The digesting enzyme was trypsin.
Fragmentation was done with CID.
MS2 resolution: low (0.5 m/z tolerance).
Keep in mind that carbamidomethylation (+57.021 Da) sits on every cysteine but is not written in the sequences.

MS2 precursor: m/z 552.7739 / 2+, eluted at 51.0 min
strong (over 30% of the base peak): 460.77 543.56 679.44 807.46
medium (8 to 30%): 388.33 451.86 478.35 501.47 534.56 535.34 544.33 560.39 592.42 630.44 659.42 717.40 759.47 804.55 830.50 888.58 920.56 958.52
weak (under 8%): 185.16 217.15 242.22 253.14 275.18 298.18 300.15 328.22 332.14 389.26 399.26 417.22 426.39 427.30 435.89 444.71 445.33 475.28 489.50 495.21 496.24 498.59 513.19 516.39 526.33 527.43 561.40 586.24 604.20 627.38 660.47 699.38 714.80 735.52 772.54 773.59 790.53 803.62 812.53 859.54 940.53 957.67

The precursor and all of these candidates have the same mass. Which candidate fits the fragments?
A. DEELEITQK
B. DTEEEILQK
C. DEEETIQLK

B - DTEEEILQK. Count the b and y ions that match: 5 for A, 14 for B and 6 for C.

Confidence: very high, 99%
Peak labels:
217.15 → b2
275.18 → y2
328.22 → b3-H2O
388.33 → y3
389.26 → y3 13C
475.28 → b4
501.47 → y4
543.56 → precursor-H2O++
586.24 → b5-H2O
604.20 → b5
630.44 → y5
699.38 → b6-H2O
717.40 → b6
759.47 → y6
812.53 → b7-H2O
830.50 → b7
888.58 → y7
940.53 → b8-H2O
958.52 → b8